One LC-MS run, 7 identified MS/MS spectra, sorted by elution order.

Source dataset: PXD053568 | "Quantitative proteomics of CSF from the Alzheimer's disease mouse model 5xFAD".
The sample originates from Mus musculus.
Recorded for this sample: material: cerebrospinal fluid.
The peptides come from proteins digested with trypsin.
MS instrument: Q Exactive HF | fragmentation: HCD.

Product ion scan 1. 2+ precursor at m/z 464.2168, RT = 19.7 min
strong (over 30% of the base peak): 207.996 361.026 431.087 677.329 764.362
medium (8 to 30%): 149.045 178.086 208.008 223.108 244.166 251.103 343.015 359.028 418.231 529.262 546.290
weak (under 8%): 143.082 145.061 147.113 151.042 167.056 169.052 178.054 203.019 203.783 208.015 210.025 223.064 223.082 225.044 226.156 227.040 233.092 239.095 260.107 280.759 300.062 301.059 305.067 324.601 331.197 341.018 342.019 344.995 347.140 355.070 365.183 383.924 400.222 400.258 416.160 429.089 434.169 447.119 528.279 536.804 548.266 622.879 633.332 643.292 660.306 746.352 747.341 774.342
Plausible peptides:
1. YSMQSSPK: 99%
Intensity explained: 35%
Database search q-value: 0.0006
Source protein: Cathepsin D (Ctsd, P18242)
Species: Mus musculus
Measured neutral mass: 926.419 Da
Order taken from the database: none
Labelled peaks:
* 147.113 = y1
* 244.166 = y2
* 331.197 = y3
* 418.231 = y4
* 546.290 = y5
* 677.329 = y6
* 764.362 = y7
* 251.103 = b2
* 226.156 = y2-H2O
* 400.222 = y4-H2O
* 528.279 = y5-H2O
* 529.262 = y5-NH3
* 660.306 = y6-NH3
* 746.352 = y7-H2O
* 747.341 = y7-NH3
* 233.092 = b2-H2O
* 223.108 = a2
* 347.140 = internal SMQ
* 434.169 = internal SMQS

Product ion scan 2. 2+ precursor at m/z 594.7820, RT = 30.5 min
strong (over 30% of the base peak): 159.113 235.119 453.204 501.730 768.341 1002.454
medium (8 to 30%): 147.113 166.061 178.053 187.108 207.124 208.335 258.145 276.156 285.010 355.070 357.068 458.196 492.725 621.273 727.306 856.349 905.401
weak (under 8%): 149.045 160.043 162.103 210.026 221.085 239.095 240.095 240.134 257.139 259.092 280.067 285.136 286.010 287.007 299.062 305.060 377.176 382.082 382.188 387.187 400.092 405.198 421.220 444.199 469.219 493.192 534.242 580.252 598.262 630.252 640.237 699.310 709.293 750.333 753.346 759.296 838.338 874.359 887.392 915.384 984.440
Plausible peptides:
1. SVPHFSEEEK: 99%
Intensity explained: 74%
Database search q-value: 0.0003
Source protein: Neuroendocrine protein 7B2 (Scg5, P12961)
Species: Mus musculus
Measured neutral mass: 1187.549 Da
Order taken from the database: S1-V2
Labelled peaks:
* 147.113 = y1
* 276.156 = y2
* 405.198 = y3
* 534.242 = y4
* 621.273 = y5
* 768.341 = y6
* 905.401 = y7
* 453.204 = y7++
* 1002.454 = y8
* 501.730 = y8++
* 187.108 = b2
* 421.220 = b4
* 258.145 = y2-H2O
* 387.187 = y3-H2O
* 750.333 = y6-H2O
* 887.392 = y7-H2O
* 444.199 = y7-H2O++
* 984.440 = y8-H2O
* 492.725 = y8-H2O++
* 159.113 = a2
* 207.124 = internal PH-CO
* 235.119 = internal PH
* 257.139 = internal HF-CO
* 259.092 = internal EE
* 285.136 = internal HF
* 382.188 = internal PHF
* 469.219 = internal PHFS
* 493.192 = internal FSEE
* 598.262 = internal PHFSE
* 727.306 = internal PHFSEE

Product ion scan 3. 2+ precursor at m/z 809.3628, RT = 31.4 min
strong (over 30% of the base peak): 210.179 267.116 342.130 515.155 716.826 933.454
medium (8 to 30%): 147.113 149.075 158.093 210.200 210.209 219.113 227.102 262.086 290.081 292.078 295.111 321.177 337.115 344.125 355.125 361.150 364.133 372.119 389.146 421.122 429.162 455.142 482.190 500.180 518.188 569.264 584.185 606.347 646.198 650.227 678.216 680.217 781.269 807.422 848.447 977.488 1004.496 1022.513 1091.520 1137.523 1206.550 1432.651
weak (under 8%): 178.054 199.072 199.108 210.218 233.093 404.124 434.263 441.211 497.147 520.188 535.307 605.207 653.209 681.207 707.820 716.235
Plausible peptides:
1. NAPEDSAPSGSEESLK: 90%
Intensity explained: 28%
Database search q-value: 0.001
Source protein: Receptor-type tyrosine-protein phosphatase zeta (Ptprz1, B9EKR1)
Species: Mus musculus
Measured neutral mass: 1616.711 Da
Order taken from the database: N1-A2, P3-E4, P8-L15
Labelled peaks:
* 147.113 = y1
* 933.454 = y9
* 1004.496 = y10
* 1091.520 = y11
* 1206.550 = y12
* 1432.651 = y14
* 716.826 = y14++
* 707.820 = y14-H2O++
* 158.093 = a2
* 342.130 = internal PED
* 429.162 = internal PEDS

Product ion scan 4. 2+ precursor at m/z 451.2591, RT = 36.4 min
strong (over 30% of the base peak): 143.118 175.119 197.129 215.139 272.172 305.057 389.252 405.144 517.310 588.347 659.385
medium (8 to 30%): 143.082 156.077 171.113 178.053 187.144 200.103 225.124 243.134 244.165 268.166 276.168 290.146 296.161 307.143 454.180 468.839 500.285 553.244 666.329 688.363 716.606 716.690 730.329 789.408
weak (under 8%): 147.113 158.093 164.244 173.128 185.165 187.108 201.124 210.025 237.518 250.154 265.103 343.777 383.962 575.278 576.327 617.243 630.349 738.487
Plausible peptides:
1. ELAAQITR: 99%
Intensity explained: 47%
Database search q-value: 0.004
Source protein: alpha-1,2-Mannosidase (Man1c1, Q6NXK9)
Species: Mus musculus
Measured neutral mass: 900.504 Da
Order taken from the database: E1-L2
Labelled peaks:
* 175.119 = y1
* 276.168 = y2
* 389.252 = y3
* 517.310 = y4
* 588.347 = y5
* 659.385 = y6
* 243.134 = b2
* 158.093 = y1-NH3
* 500.285 = y4-NH3
* 250.154 = y4-H2O++
* 225.124 = b2-H2O
* 296.161 = b3-H2O
* 215.139 = a2
* 143.082 = internal AA
* 200.103 = internal AQ

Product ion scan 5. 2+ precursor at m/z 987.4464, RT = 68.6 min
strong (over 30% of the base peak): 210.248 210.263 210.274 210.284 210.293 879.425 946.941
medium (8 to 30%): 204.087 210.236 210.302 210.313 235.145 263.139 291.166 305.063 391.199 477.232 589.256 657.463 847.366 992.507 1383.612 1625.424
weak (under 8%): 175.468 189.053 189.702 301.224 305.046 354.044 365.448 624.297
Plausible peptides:
1. VYQAEM(ox)DELPSAFADGSK: 90%
Intensity explained: 26%
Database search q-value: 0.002
Source protein: Repulsive guidance molecule A (Rgma, Q6PCX7)
Species: Mus musculus
Measured neutral mass: 1972.878 Da
Order taken from the database: V1-Y2, A4-E5, M6-E8, P10-A12, A14-D15, G16-K18
Labelled peaks:
* 291.166 = y3
* 477.232 = y5
* 624.297 = y6
* 879.425 = y9
* 992.507 = y10
* 1383.612 = y13
* 263.139 = b2
* 391.199 = b3
* 847.366 = y16-H2O++
* 235.145 = a2

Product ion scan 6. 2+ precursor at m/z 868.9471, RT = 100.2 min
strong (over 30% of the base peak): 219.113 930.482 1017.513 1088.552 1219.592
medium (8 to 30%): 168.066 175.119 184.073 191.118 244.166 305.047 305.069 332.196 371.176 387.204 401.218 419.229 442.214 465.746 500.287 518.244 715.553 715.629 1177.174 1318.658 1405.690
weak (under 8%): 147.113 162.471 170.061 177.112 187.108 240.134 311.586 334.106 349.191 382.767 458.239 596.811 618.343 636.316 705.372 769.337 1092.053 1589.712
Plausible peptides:
1. AFLSVMASPQSLC(cam)GLR: 99%
Intensity explained: 68%
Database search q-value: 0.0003
Source protein: Alpha-2-macroglobulin-P (A2m, Q6GQT1)
Species: Mus musculus
Measured neutral mass: 1735.880 Da
Order taken from the database: A1-F2, P9-Q10, L12-L15
Labelled peaks:
* 175.119 = y1
* 618.343 = y5
* 705.372 = y6
* 930.482 = y8
* 465.746 = y8++
* 1017.513 = y9
* 1088.552 = y10
* 1219.592 = y11
* 1318.658 = y12
* 1405.690 = y13
* 219.113 = b2
* 332.196 = b3
* 419.229 = b4
* 401.218 = b4-H2O
* 500.287 = b5-H2O
* 191.118 = a2
* 187.108 = internal SV

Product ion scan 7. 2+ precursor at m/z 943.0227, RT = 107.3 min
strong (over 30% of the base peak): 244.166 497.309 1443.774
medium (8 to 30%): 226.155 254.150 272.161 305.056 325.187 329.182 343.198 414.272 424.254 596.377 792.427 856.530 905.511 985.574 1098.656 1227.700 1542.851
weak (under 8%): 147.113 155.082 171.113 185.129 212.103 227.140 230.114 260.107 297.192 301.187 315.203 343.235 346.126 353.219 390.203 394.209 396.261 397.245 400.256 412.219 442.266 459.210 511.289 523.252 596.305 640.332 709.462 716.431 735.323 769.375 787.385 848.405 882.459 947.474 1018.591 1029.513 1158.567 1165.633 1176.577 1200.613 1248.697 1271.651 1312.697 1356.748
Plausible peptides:
1. LGTAVSEEIEFIVPGVPK: 99%
Intensity explained: 78%
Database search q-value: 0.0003
Source protein: Neural cell adhesion molecule L1-like protein (Chl1, P70232)
Species: Mus musculus
Measured neutral mass: 1884.031 Da
Order taken from the database: L1-G2
Labelled peaks:
* 147.113 = y1
* 244.166 = y2
* 343.235 = y3
* 400.256 = y4
* 497.309 = y5
* 596.377 = y6
* 709.462 = y7
* 856.530 = y8
* 985.574 = y9
* 1098.656 = y10
* 1227.700 = y11
* 1356.748 = y12
* 1443.774 = y13
* 1542.851 = y14
* 171.113 = b2
* 272.161 = b3
* 343.198 = b4
* 442.266 = b5
* 787.385 = b8
* 1029.513 = b10
* 1176.577 = b11
* 226.155 = y2-H2O
* 227.140 = y2-NH3
* 254.150 = b3-H2O
* 325.187 = b4-H2O
* 424.254 = b5-H2O
* 511.289 = b6-H2O
* 640.332 = b7-H2O
* 769.375 = b8-H2O
* 882.459 = b9-H2O
* 1158.567 = b11-H2O
* 1271.651 = b12-H2O
* 315.203 = a4
* 414.272 = a5
* 155.082 = internal PG
* 212.103 = internal GTA-H2O
* 230.114 = internal GTA
* 329.182 = internal GTAV
* 346.126 = internal SEE
* 353.219 = internal VPGV
* 390.203 = internal IEF
* 459.210 = internal SEEI
Likely interfering peptide: LAMQEFM(ox)ILPVGASSFK [z=2] - b2 185.129, y6 596.305, y8 792.427, y9 905.511, y10 1018.591, y11 1165.633, y12 1312.697